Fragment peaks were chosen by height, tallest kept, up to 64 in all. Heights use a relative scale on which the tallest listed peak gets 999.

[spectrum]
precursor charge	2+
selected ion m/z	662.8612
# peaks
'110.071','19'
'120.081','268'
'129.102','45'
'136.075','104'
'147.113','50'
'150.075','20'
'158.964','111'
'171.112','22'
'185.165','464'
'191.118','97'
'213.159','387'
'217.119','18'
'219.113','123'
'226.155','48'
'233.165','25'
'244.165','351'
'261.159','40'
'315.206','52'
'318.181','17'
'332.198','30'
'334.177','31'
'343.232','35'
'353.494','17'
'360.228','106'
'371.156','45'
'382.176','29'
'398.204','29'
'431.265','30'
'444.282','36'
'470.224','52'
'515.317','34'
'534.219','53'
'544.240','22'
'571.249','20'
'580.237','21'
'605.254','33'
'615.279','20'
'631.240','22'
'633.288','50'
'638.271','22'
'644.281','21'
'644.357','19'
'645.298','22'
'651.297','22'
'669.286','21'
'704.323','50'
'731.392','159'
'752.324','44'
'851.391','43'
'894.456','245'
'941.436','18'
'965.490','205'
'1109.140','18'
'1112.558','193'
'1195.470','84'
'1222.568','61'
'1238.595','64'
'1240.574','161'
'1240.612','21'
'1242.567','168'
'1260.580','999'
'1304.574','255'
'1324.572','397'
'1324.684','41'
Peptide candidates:
1) VLFAYSEATVPK	99%
Elemental formula: C63H97N13O18
Error: +0.3 ppm
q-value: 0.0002
From protein: Acetyl-CoA/ propionyl-CoA carboxylase, carboxyltransferase subunit (accB, A0A2K5AT25)
Protein positions: 385-396
Measured neutral mass: 1323.708 Da
Fragment assignments: 120.081 imm(F) | 129.102 y1-H2O | 136.075 imm(Y) | 147.113 y1 | 185.165 a2 | 191.118 int(FA-CO) | 213.159 b2 | 219.113 int(FA) | 226.155 y2-H2O | 233.165 int(LF-CO) | 244.165 y2 | 261.159 int(LF) | 332.198 int(LFA) | 343.232 y3 | 360.228 b3 | 382.176 int(FAY) | 431.265 b4 | 444.282 y4 | 515.317 y5 | 644.357 y6 | 731.392 y7 | 894.456 y8 | 965.490 y9 | 1112.558 y10

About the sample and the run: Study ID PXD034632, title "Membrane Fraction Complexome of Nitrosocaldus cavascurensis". The sample was prepared from Candidatus Nitrosocaldus cavascurensis. Recorded for this sample: material: cell membrane fraction; medium: freshwater medium with 1 mM ammonium chloride and 1 mM pyruvate; setting: bioreactor batch culture at 68 °C, pH 7.0; extract: n-dodecyl-beta-D-maltoside solubilized membrane proteins, blue-native PAGE gel bands. The digestion used trypsin. Data acquired on Q Exactive HF. Charge deconvolution was applied to those fragments whose charge was readable.